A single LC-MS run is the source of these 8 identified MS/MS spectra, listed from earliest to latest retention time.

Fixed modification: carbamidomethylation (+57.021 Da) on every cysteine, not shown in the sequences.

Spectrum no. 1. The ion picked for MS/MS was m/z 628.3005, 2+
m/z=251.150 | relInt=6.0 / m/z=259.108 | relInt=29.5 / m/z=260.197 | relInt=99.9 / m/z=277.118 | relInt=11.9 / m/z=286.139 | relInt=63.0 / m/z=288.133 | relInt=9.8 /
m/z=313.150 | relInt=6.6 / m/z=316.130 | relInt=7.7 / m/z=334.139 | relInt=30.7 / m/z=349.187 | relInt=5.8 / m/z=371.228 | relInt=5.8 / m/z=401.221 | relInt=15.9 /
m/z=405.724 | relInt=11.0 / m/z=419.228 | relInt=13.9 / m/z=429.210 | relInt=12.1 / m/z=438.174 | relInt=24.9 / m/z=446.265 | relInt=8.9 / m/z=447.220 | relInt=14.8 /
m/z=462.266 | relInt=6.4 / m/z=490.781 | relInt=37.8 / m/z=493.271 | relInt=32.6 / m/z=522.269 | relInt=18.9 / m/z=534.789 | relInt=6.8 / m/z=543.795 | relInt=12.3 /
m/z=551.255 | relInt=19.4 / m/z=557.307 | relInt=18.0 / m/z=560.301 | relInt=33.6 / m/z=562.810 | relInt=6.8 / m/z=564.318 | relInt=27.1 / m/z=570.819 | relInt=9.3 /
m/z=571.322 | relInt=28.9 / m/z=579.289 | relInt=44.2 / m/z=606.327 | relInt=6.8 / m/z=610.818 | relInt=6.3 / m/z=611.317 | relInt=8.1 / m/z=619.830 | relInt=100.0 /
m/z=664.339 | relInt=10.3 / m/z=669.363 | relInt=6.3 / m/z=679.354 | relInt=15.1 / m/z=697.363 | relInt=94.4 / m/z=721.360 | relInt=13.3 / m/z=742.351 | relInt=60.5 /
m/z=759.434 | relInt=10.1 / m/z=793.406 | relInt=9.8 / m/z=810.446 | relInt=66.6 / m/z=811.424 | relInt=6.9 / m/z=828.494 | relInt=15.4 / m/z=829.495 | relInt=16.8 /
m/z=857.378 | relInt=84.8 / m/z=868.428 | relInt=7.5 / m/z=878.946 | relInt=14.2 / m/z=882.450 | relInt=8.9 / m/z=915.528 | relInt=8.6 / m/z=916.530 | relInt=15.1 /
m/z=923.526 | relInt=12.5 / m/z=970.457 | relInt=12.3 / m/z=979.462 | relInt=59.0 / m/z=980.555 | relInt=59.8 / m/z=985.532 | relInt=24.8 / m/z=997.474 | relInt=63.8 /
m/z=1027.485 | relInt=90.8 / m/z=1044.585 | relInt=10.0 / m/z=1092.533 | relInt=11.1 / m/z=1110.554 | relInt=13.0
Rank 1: DIGLDYGPSYR (confident)
Peak annotations: {"y4": 522.27, "y5": 579.29, "y6": 742.35, "y7": 857.38, "y8": 970.46, "y9": 1027.49, "b3": 286.14}
Probable second peptide in the scan: EFGLLHNADLK (2+), giving y2 260.20, b2 277.12, b3 334.14, b4 447.22, y5 560.30, b6 697.36, y7 810.45, b8 882.45, y8 923.53, y9 980.56, b9 997.47, b10 1110.55

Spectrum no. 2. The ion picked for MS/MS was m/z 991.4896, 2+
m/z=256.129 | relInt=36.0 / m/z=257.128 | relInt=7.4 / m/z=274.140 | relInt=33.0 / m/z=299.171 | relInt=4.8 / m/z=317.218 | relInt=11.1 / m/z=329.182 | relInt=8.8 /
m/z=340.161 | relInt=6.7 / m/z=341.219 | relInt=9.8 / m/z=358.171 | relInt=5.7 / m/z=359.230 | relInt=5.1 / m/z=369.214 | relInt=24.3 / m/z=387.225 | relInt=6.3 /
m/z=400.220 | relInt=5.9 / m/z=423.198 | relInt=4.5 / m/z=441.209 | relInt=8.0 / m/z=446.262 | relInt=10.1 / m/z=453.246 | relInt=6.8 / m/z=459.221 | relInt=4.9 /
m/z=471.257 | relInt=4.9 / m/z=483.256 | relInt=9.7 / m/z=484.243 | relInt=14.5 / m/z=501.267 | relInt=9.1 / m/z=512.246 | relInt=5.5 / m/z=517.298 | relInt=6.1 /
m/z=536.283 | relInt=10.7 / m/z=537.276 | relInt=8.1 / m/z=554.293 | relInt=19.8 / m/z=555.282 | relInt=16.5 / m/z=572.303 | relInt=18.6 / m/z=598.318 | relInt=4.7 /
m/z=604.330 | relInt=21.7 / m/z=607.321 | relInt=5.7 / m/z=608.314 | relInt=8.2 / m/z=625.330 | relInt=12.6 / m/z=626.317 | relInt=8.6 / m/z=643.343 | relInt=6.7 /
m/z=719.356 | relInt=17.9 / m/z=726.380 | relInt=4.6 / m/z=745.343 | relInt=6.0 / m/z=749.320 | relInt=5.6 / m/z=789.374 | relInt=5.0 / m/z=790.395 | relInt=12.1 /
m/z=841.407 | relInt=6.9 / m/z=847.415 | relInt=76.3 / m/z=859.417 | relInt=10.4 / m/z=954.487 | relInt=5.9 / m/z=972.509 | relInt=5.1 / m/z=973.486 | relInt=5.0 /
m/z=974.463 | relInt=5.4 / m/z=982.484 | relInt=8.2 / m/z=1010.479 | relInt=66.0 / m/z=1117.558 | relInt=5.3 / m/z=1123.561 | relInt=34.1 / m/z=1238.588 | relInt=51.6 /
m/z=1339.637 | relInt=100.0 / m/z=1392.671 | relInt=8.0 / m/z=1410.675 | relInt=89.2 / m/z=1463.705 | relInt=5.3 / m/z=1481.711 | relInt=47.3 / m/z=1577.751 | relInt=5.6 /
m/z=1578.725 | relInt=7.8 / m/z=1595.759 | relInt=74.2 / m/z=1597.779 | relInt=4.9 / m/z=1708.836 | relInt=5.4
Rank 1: TATINAATDLYGADSAEVAK (confident)
Peak annotations: {"y3": 317.22, "y4": 446.26, "y5": 517.30, "y6": 604.33, "y7": 719.36, "y8": 790.40, "y9": 847.42, "y10": 1010.48, "y11": 1123.56, "y12": 1238.59, "y13": 1339.64, "y14": 1410.68, "y15": 1481.71, "y16": 1595.76, "y17": 1708.84, "b3": 274.14, "b4": 387.23, "b5": 501.27, "b6": 572.30, "b7": 643.34, "b9": 859.42, "y14-18": 1392.67, "y15-18": 1463.71, "y16-18": 1577.75, "y16-17": 1578.73, "y16-18^2": 789.37, "b3-18": 256.13, "b4-18": 369.21, "b5-18": 483.26, "b5-17": 484.24, "b6-18": 554.29, "b6-17": 555.28, "b7-18": 625.33, "b7-17": 626.32, "b8-18": 726.38, "b9-18": 841.41, "b10-18": 954.49, "b11-18": 1117.56, "a4": 359.23, "precursor-18^2": 982.48, "int(INA)": 299.17, "int(TIN)": 329.18, "int(NAAT)": 358.17, "int(ATIN)": 400.22}

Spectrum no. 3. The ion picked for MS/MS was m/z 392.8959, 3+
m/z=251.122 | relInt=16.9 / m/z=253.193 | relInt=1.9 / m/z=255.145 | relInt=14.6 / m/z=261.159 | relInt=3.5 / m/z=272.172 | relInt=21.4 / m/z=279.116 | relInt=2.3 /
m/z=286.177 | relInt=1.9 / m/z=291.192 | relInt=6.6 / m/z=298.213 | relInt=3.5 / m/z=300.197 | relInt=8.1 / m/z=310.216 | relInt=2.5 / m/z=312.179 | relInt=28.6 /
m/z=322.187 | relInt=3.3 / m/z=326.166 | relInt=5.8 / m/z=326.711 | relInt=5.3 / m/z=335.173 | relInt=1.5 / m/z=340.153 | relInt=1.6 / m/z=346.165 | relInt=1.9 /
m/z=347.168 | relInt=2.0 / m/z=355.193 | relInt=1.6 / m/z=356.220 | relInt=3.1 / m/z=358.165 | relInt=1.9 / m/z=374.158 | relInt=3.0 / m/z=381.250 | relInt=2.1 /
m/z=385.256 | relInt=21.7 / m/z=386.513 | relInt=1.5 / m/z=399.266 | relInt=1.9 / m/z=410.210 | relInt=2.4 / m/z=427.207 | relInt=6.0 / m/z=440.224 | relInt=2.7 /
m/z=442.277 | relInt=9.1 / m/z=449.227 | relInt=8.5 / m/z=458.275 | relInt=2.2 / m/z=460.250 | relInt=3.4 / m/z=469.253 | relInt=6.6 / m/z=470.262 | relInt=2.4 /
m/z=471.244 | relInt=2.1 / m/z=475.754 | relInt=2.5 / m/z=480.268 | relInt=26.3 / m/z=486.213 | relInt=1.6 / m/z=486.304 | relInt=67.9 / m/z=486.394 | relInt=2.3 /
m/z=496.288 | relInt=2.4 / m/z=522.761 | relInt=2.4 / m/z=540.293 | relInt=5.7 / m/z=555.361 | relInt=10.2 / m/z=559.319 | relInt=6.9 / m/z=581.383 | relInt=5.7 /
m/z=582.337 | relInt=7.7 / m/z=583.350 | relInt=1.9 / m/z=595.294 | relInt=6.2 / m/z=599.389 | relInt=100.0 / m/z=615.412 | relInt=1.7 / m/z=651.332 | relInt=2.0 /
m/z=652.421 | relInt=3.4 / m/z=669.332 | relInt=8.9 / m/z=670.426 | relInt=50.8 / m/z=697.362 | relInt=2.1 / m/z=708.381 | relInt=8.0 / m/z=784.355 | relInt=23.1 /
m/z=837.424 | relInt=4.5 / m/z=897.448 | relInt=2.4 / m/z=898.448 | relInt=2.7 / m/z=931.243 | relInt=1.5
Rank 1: LILELDPAHR (fairly confident)
Peak annotations: {"y2": 312.18, "y4": 480.27, "y5": 595.29, "y6": 708.38, "y7": 837.42, "y8^2": 475.75, "y7-18^2": 410.21}
Probable second peptide in the scan: LALTIPR (2+), giving y2 272.17, b3 298.21, y3 385.26, y4 486.30, y5 599.39, y6 670.43

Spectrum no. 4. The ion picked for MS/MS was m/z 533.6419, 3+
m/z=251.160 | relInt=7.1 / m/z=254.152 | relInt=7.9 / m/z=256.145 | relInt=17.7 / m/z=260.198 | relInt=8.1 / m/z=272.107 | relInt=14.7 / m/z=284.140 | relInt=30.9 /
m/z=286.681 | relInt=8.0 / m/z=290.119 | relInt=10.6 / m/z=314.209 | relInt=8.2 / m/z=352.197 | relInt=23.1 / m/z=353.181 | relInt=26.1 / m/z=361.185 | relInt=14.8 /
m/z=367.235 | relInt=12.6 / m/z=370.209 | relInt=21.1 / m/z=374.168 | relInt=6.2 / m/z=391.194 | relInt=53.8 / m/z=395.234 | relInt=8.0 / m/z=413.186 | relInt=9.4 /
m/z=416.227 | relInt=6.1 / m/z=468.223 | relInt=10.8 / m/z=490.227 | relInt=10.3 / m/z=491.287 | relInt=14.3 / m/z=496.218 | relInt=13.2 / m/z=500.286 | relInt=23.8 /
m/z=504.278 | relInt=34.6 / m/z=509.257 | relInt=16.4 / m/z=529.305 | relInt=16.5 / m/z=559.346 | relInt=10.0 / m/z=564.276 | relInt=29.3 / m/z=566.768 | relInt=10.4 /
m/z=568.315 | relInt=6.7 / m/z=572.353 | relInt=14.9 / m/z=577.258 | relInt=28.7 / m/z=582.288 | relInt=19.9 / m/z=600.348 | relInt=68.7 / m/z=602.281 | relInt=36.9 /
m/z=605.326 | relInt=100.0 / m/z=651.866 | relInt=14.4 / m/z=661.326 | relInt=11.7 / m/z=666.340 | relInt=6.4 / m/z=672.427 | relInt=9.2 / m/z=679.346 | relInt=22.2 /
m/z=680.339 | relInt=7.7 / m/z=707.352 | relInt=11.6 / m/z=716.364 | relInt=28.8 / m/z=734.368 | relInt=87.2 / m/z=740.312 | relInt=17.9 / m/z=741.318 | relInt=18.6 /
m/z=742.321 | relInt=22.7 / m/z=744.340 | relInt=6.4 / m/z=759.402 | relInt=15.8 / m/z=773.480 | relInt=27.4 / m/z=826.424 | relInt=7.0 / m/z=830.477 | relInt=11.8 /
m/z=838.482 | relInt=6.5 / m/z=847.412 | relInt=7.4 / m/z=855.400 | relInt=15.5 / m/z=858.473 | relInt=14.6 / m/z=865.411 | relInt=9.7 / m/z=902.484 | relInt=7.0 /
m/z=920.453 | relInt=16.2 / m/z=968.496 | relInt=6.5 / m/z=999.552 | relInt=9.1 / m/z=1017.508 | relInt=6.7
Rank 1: TRGTLAPETLEAVLK (confident)
Peak annotations: {"y2": 260.20, "y5": 559.35, "y6": 672.43, "y7": 773.48, "y9^2": 500.29, "b4": 416.23, "b5": 529.31, "b6": 600.35, "y9-18^2": 491.29, "a6": 572.35}
Probable second peptide in the scan: QLQPDPWETLSER (3+), giving b3 370.21, y3 391.19, y4 504.28, b5 582.29, y5 605.33, b6 679.35, y6 734.37, y7 920.45, y8 1017.51

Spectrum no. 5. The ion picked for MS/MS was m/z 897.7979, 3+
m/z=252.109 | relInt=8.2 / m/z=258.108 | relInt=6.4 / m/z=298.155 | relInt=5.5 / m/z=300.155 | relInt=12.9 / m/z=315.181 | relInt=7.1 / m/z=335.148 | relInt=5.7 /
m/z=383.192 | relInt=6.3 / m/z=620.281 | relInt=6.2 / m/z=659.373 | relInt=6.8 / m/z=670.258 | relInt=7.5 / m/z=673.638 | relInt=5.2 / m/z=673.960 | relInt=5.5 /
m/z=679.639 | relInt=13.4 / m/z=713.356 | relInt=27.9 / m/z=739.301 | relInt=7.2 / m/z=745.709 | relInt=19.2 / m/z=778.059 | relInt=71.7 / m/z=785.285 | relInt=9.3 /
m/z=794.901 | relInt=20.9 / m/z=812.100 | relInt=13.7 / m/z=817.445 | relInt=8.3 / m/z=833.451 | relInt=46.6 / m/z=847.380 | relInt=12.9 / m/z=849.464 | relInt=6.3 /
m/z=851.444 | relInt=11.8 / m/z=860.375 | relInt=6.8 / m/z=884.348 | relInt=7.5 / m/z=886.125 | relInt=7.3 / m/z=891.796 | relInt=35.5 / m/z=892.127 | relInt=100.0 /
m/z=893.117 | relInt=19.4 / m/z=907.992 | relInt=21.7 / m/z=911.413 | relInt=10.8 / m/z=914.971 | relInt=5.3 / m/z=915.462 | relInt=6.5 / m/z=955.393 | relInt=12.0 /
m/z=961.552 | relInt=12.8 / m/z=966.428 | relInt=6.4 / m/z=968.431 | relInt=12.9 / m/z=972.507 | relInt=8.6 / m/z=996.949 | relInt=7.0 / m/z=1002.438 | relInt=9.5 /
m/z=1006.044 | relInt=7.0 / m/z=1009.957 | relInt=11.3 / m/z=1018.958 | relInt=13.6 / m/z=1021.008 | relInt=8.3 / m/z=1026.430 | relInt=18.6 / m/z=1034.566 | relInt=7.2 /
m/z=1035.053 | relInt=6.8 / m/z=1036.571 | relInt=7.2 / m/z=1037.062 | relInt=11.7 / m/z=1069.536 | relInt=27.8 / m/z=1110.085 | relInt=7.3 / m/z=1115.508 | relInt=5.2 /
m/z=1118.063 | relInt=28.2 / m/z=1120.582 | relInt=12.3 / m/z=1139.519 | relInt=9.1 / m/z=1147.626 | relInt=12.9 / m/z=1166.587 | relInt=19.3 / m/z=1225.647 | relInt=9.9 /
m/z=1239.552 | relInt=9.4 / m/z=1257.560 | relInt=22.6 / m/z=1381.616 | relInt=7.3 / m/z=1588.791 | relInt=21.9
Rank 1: QESQFKEPSALEGLWKPYQGGALK (fairly confident)
Peak annotations: {"y8": 833.45, "y9": 961.55, "y10": 1147.63, "y12^2": 659.37, "y17^2": 907.99, "y18^2": 972.51, "y19^2": 1036.57, "y20^2": 1110.09, "y22^3": 812.10, "b2": 258.11, "b7-17": 860.38, "b10-17": 1115.51, "precursor-18^3": 891.80, "precursor-17^3": 892.13}
Probable second peptide in the scan: ALDINQLAAVDGYDCR (2+), giving b3 300.16, y2 335.15, y5 670.26, y6 785.29, y8 955.39, y9 1026.43, y10 1139.52, y12 1381.62

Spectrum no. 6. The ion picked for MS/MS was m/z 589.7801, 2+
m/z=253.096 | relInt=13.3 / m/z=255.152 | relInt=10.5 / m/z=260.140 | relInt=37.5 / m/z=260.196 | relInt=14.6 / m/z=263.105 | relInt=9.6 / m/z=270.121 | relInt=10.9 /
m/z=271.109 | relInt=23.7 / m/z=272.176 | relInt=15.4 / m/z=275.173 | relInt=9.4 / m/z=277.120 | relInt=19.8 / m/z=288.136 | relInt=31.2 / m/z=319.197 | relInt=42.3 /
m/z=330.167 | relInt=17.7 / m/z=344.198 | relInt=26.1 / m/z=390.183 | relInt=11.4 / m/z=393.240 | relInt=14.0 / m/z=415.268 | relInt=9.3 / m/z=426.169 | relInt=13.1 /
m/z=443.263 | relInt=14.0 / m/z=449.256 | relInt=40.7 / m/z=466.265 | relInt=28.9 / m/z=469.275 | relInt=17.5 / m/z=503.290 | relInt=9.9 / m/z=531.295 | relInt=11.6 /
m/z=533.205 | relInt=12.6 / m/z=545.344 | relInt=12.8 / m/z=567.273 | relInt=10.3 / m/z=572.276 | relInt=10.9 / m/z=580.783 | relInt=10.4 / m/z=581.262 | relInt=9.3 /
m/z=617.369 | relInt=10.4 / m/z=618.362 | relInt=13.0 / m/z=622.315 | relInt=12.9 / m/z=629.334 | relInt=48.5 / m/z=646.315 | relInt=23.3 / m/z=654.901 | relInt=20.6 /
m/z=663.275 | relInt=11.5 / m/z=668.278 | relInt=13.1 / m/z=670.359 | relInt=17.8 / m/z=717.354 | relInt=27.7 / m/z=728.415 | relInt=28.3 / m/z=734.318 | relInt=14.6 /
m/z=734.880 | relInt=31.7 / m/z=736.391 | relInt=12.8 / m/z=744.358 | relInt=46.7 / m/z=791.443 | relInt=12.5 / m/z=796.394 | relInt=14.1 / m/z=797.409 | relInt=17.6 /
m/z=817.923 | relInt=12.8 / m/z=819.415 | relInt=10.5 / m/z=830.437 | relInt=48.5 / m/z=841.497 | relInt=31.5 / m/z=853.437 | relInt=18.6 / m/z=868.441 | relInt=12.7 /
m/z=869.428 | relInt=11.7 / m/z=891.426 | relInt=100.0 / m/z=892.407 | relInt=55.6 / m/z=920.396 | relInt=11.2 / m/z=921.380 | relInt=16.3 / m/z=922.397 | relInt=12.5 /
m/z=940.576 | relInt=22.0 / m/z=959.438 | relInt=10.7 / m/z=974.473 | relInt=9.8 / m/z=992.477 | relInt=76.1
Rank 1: WTFDYFATK (confident)
Peak annotations: {"y3": 319.20, "y4": 466.27, "y5": 629.33, "y6": 744.36, "y7": 891.43, "y8": 992.48, "b2": 288.14, "y8-18": 974.47, "b2-18": 270.12, "a2": 260.14, "precursor-18^2": 580.78, "precursor-17^2": 581.26, "int(FDY)": 426.17}
Probable second peptide in the scan: KGPIFANIVLADEINR (3+), giving y5 646.32, y6 717.35, b7 728.42, y7 830.44, b8 841.50

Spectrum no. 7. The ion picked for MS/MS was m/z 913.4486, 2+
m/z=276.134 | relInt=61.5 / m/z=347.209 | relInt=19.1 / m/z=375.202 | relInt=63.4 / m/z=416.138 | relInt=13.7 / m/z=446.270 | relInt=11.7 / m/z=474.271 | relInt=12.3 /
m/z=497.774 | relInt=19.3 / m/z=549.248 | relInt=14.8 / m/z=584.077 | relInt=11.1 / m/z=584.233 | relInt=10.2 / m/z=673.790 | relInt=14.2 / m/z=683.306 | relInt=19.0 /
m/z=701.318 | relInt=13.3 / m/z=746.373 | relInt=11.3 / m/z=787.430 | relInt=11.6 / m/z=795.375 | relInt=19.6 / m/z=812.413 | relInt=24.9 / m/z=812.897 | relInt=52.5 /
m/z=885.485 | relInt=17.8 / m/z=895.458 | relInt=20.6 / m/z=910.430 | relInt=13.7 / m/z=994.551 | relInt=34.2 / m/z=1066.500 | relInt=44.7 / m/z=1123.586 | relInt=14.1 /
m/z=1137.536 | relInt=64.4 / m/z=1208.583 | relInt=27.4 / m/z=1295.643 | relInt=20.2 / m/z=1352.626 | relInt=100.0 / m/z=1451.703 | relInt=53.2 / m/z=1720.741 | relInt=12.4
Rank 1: GAFVVGSAAGVDFVMGDAR (fairly confident)
Peak annotations: {"y5": 549.25, "y7": 795.38, "y10": 1066.50, "y11": 1137.54, "y12": 1208.58, "y14": 1352.63, "y15": 1451.70, "b3": 276.13, "b4": 375.20, "b5": 474.27, "a4": 347.21}

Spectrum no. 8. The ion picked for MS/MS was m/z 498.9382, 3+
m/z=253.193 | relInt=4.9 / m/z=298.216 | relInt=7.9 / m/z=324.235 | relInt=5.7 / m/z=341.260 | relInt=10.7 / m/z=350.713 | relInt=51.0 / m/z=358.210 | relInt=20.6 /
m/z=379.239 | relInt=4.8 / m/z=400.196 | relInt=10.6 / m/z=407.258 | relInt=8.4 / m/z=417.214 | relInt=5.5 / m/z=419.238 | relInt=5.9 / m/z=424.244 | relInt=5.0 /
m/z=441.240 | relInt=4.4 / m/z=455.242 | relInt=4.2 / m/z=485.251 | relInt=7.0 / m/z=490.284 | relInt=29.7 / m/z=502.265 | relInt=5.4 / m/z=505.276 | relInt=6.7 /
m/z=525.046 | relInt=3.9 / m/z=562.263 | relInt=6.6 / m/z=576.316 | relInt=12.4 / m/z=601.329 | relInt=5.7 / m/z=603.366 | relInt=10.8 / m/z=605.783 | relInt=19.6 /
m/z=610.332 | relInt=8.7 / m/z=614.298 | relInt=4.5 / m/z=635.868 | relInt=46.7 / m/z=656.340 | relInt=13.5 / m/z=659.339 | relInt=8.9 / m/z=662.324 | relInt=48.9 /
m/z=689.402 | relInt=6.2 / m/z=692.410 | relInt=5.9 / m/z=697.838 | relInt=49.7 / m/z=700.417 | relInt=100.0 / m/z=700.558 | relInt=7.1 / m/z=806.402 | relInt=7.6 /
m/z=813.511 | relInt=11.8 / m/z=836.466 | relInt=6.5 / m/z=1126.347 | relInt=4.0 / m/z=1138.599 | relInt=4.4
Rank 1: IEPYGVFLAFPGGK (fairly confident)
Peak annotations: {"y4": 358.21, "y5": 505.28, "y6": 576.32, "y7": 689.40, "y8": 836.47, "b6": 659.34, "b7": 806.40, "y11-17": 1138.60}

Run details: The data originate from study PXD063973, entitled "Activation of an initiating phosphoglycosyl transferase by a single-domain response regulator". The sample material stems from Myxococcus xanthus DK 1622. Peptides were generated by digestion with trypsin. Tandem mass spectra were obtained on Orbitrap Exploris 480 by means of HCD fragmentation.